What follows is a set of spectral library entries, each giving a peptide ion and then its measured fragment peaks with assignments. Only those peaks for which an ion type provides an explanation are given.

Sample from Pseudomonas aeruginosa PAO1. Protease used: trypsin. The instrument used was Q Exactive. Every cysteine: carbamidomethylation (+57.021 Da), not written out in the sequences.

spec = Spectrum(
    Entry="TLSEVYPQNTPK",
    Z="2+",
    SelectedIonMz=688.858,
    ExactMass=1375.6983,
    peak_mz=np.array([101.071, 129.103, 136.076, 187.144, 189.088, 215.139, 217.082, 244.167, 284.161, 302.173, 316.150, 340.162, 413.204, 431.214, 441.207, 459.258, 502.289, 512.274, 530.287, 667.349, 684.368, 829.426, 847.430, 946.498, 1075.545, 1144.561, 1162.573]),
    intensity=np.array([10, 7, 5, 100, 3, 39, 23, 8, 3, 8, 20, 3, 10, 9, 11, 5, 3, 7, 3, 6, 76, 5, 58, 22, 10, 3, 51]),
    ion=["immonium Q", "y1-18", "immonium Y", "a2", "SE-28 internal", "b2", "SE internal", "y2", "b3-18", "b3", "SEV internal", "PQN internal", "b4-18", "b4", "PQNT internal", "y4", "a5", "b5-18", "b5", "y6-17", "y6", "y7-18", "y7", "y8", "y9", "y10-18", "y10"]
)
Estimated probability: 0.99

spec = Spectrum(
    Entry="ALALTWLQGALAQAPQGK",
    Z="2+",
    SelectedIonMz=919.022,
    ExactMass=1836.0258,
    peak_mz=np.array([129.101, 157.133, 159.091, 185.128, 204.134, 226.118, 256.165, 268.164, 286.175, 288.133, 313.186, 341.254, 369.249, 411.234, 429.245, 452.285, 470.296, 500.281, 611.316, 628.337, 638.365, 656.375, 699.375, 751.445, 812.461, 883.505, 940.518, 1051.551, 1068.577, 1181.656, 1367.738, 1468.787]),
    intensity=np.array([7, 16, 10, 48, 10, 12, 46, 10, 11, 9, 5, 9, 8, 8, 100, 11, 11, 38, 9, 15, 25, 12, 32, 7, 23, 14, 62, 30, 36, 39, 28, 19]),
    ion=["y1-18", "a2", "immonium W", "b2", "y2", "PQ internal", "b3", "ALT-18 internal", "ALT internal", "TW internal", "LAQ internal", "a4", "b4", "y4-18", "y4", "b5-18", "b5", "y5", "y6-17", "y6", "b6-18", "b6", "y7", "b7-18", "y8", "y9", "y10", "y11-17", "y11", "y12", "y13", "y14"]
)
Estimated probability: 0.99

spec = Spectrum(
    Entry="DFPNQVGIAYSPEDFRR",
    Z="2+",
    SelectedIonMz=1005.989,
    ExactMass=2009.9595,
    peak_mz=np.array([175.119, 340.160, 439.227, 478.288, 593.311, 701.327, 760.880, 769.388, 802.386, 866.422, 866.916, 874.940, 875.435, 889.410, 939.474, 939.973, 948.475, 996.986, 997.476, 1123.514, 1140.561, 1293.618, 1310.641]),
    intensity=np.array([14, 11, 4, 31, 4, 3, 3, 3, 3, 3, 4, 18, 23, 3, 3, 8, 100, 3, 16, 9, 3, 11, 8]),
    ion=["y1", "PNQ internal", "PNQV internal", "y3", "y4", "b6", "y13-17^2+", "y13^2+", "y6-17", "y15-17^2+", "y15-17^2+ 13C", "y15^2+", "y15^2+ 13C", "y7-17", "y16-18^2+", "y16-17^2+", "y16^2+", "precursor-18^2+", "precursor-17^2+", "y9-17", "y9", "y11-17", "y11"]
)
Estimated probability: 0.99